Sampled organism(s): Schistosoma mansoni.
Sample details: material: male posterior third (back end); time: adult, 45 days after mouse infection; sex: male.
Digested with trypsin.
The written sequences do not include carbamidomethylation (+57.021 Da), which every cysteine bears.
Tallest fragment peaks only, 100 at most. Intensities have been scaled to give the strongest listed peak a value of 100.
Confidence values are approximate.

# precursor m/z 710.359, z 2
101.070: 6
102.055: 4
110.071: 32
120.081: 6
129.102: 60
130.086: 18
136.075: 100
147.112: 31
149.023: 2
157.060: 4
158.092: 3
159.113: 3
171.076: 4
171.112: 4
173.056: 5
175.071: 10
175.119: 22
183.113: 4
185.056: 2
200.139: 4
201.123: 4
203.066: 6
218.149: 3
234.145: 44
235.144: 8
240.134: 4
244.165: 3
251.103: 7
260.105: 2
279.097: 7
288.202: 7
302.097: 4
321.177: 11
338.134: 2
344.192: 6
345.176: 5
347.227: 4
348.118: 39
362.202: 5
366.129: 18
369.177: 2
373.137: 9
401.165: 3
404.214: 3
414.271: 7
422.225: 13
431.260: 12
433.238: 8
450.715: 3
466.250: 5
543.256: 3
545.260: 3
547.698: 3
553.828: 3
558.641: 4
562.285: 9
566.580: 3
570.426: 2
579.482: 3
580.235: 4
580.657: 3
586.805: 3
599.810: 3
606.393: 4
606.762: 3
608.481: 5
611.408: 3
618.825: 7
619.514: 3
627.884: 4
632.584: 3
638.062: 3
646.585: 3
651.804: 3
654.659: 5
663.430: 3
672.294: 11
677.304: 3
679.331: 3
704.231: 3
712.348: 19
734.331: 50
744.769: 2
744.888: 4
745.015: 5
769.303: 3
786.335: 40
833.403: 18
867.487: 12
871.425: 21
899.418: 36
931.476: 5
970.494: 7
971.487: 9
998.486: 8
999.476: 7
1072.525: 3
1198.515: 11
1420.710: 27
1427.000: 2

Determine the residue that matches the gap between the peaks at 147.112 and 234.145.
Gap of 87.033 observed, consistent with residue mass 87.032 for serine (S).

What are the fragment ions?
| m/z | ion |
|---|---|
| 147.112 | y1 |
| 234.145 | y2 |
| 321.177 | y3 |
| 422.225 | y4 |
| 543.256 | b5 |
| 672.294 | b6 |
| 786.335 | b7 |
| 899.418 | b8 |
| 998.486 | b9 |
| 129.102 | y1-18 |
| 130.086 | y1-17 |
| 404.214 | y4-18 |
| 769.303 | b7-17 |
| 871.425 | a8 |
| 970.494 | a9 |
| 102.055 | imm. E |

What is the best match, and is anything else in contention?
* REEAGENLVTSSK (0.99)

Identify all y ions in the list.
y1, y2, y3 and y4.